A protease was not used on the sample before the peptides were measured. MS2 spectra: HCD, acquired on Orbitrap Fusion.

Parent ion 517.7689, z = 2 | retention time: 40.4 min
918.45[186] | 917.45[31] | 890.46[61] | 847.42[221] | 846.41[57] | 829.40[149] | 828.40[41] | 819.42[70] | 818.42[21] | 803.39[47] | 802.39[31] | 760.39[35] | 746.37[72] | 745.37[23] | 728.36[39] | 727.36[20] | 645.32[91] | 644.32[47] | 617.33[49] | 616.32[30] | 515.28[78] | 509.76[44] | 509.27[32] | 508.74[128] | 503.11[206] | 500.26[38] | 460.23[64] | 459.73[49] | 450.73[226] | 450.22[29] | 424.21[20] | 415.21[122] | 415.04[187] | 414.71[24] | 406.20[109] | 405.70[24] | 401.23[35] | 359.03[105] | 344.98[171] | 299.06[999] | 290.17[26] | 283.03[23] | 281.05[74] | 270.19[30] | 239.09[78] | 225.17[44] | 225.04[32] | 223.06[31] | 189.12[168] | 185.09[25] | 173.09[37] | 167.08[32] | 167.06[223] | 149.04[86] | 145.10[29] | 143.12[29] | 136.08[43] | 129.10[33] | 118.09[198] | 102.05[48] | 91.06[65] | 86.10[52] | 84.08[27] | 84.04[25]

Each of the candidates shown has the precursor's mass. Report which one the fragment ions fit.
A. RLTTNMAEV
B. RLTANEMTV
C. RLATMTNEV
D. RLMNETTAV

Chosen: D (RLMNETTAV).

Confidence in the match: very high, 99%
Fragment ions:
- 84.04: imm E-H2O
- 86.10: imm L/I
- 102.05: imm E
- 118.09: y1
- 189.12: y2
- 270.19: b2
- 290.17: y3
- 401.23: b3
- 414.71: b7-H2O++
- 450.22: b8-H2O++
- 515.28: b4
- 616.32: a5
- 644.32: b5
- 727.36: b6-H2O
- 745.37: b6
- 818.42: a7
- 828.40: b7-H2O
- 846.41: b7
- 917.45: b8